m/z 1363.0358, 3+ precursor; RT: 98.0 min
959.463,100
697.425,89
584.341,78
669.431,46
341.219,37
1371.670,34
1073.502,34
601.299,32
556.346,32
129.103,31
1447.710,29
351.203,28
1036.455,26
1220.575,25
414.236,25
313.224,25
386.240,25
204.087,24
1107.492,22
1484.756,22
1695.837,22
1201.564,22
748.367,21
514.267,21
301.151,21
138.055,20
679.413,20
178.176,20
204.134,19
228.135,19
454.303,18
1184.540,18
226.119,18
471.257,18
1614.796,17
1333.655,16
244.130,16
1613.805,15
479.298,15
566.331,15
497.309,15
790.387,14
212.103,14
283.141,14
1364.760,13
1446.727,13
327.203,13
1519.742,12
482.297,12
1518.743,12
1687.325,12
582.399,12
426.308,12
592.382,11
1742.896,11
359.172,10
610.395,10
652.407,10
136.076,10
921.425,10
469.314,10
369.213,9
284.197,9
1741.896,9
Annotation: y1-H2O at 129.10; immonium Y at 136.08; y2 at 204.13; NP internal at 212.10; b2-H2O at 226.12; LN internal at 228.14; b2 at 244.13; b3-H2O at 283.14; IGL internal at 284.20; b3 at 301.15; ILN internal at 341.22; y3 at 351.20; PNF internal at 359.17; a4 at 386.24; b4 at 414.24; b5 at 471.26; y4 at 514.27; a6 at 556.35; b6-H2O at 566.33; b6 at 584.34; y5 at 601.30; a7 at 669.43; b7-H2O at 679.41; b7 at 697.43; y6 at 748.37; y8 at 959.46; y9 at 1073.50; y10-NH3 at 1184.54; y10 at 1201.56; y12 at 1371.67; y26²⁺ at 1446.73; y13 at 1484.76; y14 at 1613.81; y14 13C at 1614.80; y31-NH3²⁺ at 1687.33; y31²⁺ at 1695.84; y15 at 1741.90; y15 13C at 1742.90
Rank 1: DKGIGLIPTVNSPGHMDAILNAMKELGIQNPNFSYFGK (high)
Mods: none
Molecular formula: C183H288N48O54S2
Precursor mass error: +3.6 ppm
Matched intensity: 71%
Bond coverage: 19 of 37
Measured neutral mass: 4086.086 Da

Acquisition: enzyme=trypsin. Instrument = Orbitrap Fusion Lumos; fragmentation = HCD.